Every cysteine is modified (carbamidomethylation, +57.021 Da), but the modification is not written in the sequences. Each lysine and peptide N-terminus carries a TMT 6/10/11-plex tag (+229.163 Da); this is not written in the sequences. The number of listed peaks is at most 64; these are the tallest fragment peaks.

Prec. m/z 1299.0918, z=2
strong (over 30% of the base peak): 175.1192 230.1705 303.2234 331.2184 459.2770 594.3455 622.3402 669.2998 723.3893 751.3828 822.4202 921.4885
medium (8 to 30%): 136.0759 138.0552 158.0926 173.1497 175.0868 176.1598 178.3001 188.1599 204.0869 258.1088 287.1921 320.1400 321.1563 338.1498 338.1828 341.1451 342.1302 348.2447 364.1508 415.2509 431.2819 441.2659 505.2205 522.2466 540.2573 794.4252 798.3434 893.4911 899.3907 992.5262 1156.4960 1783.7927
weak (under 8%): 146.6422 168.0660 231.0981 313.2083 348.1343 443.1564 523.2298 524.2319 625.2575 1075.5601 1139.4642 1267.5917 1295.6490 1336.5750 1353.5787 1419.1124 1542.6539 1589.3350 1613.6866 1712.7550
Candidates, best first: {"TQYEAVATSNM[Oxidation]QETEEW[Oxidation]YR": "90%"}
PTMs: oxidation on M11 and oxidation on W17; Calculated monoisotopic mass: 2596.1591 Da; Share of listed intensity explained: 76%; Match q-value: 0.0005; Measured neutral mass: 2596.169 Da; Order taken from the database: T8-M11, Q12-E13
Fragment assignments: imm. Y 136.0759; y1-NH3 158.0926; y1 175.1192; whole tag 230.1705; ET internal 231.0981; QE internal 258.1088; a1 303.2234; y2-NH3 321.1563; b1 331.2184; y2 338.1828; YEA internal 364.1508; a2 431.2819; b2-H2O 441.2659; b2 459.2770; y3-H2O 522.2466; y3-NH3 523.2298; y3 540.2573; a3 594.3455; b3 622.3402; y4 669.2998; a4 723.3893; b4 751.3828; a5 794.4252; y5 798.3434; b5 822.4202; a6 893.4911; y6 899.3907; b6 921.4885; b7 992.5262; b8-H2O 1075.5601; y8-NH3 1139.4642; y8 1156.4960; y10-CH4SO 1353.5787

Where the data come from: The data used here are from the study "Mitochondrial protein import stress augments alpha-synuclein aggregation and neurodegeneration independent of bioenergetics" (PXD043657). This sample is of Mus musculus origin. Conditions of this sample: material: spinal cord, Triton X-100 insoluble fraction; extract: 0.5% Triton X-100 insoluble fraction. The proteins underwent trypsin digestion. Which instrument? Orbitrap Fusion Lumos.